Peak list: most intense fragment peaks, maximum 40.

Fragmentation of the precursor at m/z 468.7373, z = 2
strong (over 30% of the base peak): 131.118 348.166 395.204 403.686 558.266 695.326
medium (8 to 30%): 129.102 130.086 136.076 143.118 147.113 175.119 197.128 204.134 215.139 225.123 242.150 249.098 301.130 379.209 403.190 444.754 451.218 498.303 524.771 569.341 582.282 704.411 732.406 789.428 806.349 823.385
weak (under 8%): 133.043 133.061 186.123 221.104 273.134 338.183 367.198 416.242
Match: LQHYGYR (99%)
Formula: C43H61N13O11; Calculated mass: 935.4613 Da; Mass error: -1.4 ppm; Bond coverage: 6 of 6; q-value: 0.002; From protein: Sushi domain-containing protein (A0A8C4NNZ1); Measured neutral mass: 935.460 Da; Peptide ends: one end was not made by the enzyme; Residues the ladder does not order: none
What each peak is: imm. Y = 136.08, y1 = 175.12, b2-NH3 = 225.12, b2 = 242.15, int HY-CO = 273.13, int HY = 301.13, y2 = 338.18, y5++ = 348.17, b3 = 379.21, y3 = 395.20, y6-NH3++ = 403.69, y4 = 558.27, y5 = 695.33, y6 = 823.39

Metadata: Source species: Dicentrarchus labrax. Conditions of this sample: material: blood serum. The proteins underwent trypsin digestion. The mass spectrometer was Orbitrap Exploris 480.